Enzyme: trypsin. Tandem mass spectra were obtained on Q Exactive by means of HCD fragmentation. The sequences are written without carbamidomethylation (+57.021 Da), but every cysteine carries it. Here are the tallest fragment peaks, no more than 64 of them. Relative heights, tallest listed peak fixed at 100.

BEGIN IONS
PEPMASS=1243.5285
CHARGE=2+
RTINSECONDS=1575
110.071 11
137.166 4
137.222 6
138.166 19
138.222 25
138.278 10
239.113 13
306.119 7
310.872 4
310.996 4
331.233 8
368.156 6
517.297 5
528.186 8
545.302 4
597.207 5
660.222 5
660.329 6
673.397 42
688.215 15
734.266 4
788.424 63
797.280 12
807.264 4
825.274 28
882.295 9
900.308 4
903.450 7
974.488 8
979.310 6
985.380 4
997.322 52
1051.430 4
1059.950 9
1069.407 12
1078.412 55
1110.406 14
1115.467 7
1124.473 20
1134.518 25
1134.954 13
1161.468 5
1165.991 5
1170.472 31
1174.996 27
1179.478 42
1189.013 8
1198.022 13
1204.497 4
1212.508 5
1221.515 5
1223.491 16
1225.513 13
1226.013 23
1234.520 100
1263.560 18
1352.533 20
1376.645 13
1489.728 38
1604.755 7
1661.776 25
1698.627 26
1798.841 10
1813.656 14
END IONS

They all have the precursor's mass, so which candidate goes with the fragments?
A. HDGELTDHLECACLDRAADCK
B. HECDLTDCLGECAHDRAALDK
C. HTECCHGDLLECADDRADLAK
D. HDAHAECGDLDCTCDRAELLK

Answer: C
Matching b and y ions: 2 for A, 8 for B, 32 for C and 2 for D.

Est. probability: 99%
Peak labels:
110.071 imm H
239.113 b2
331.233 y3
368.156 b3
517.297 y5
528.186 b4
660.222 a5
673.397 y6
688.215 b5
788.424 y7
797.280 a6
807.264 b6-H2O
825.274 b6
882.295 b7
903.450 y8
974.488 y9
979.310 b8-H2O
985.380 b16 2+
997.322 b8
1051.430 y18-NH3 2+
1059.950 y18 2+
1069.407 b18-H2O 2+
1078.412 b18 2+
1110.406 b9
1115.467 y19-H2O 2+
1124.473 y19 2+
1134.518 y10
1134.954 b19 2+
1161.468 b20-H2O 2+
1165.991 y20-H2O 2+
1170.472 b20 2+
1174.996 y20 2+
1223.491 b10
1234.520 precursor-H2O 2+
1263.560 y11
1352.533 b11
1376.645 y12
1489.728 y13
1604.755 y14
1661.776 y15
1698.627 b14
1798.841 y16
1813.656 b15